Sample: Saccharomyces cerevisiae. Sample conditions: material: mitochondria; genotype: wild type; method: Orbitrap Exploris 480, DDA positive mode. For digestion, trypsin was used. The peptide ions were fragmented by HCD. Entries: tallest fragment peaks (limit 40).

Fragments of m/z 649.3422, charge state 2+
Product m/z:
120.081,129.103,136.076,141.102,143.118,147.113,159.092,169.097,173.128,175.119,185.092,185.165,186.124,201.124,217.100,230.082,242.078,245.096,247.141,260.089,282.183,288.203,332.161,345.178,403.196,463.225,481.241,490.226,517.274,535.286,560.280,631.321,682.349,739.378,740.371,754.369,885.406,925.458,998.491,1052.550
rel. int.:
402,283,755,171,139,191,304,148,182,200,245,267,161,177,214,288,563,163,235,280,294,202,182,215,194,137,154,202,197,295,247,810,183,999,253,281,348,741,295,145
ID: LSVLMYDLESK (confidence 99%)
Mods: none
Formula: C58H96N12O19S
Calculated monoisotopic mass: 1296.6635 Da
Precursor error: +4.9 ppm
Explained intensity: 26%
Bonds covered: 5 of 10
Organism: Saccharomyces cerevisiae
Residues whose order the peaks leave open: L1-S2, Y6-S10
Annotated peaks: [(147.113, "y1+"), (754.369, "y6+"), (885.406, "y7+"), (998.491, "y8+"), (201.124, "b2+"), (129.103, "y1-H2O+"), (345.178, "y3-H2O+"), (282.183, "b3-H2O+"), (173.128, "a2+"), (136.076, "immonium Y")]
Looks chimeric with: DSGLWGFSTATR (2+, m/z 649.32): y1+ 175.119, b3+ 260.089, y5+ 535.286, y7+ 739.378, y8+ 925.458